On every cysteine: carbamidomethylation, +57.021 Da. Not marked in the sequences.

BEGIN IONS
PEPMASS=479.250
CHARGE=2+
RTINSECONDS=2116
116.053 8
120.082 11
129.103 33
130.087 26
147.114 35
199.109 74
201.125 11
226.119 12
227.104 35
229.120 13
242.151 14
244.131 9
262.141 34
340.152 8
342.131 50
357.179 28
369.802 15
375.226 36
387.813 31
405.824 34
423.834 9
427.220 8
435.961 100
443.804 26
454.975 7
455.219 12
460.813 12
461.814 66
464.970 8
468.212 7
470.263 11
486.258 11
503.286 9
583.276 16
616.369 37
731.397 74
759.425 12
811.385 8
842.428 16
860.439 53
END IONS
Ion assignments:
* 147.114 = y1
* 262.141 = y2
* 375.226 = y3
* 503.286 = y4
* 616.369 = y5
* 731.397 = y6
* 860.439 = y7
* 227.104 = b2
* 342.131 = b3
* 455.219 = b4
* 583.276 = b5
* 811.385 = b7
* 129.103 = y1-H2O
* 130.087 = y1-NH3
* 244.131 = y2-H2O
* 486.258 = y4-NH3
* 842.428 = y7-H2O
* 199.109 = a2
* 427.220 = a4
* 201.125 = internal-DL-CO
* 229.120 = internal-DL
* 242.151 = internal-LQ
* 357.179 = internal-DLQ
* 470.263 = internal-DLQL
Call: PEDLQLDK (99%)
Mods: none
Chemical formula: C41H68N10O16
Theoretical neutral mass: 956.4815 Da
Explained intensity: 64%
Backbone bonds with an ion: 7 of 7
Protein match: Probable ATP-dependent RNA helicase DDX59 (DDX59, Q5T1V6)
Position in protein: 29-36
Observed mass: 956.485 Da
Residues whose order the peaks leave open: none

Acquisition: The sample was taken from Homo sapiens. Fragmentation | HCD.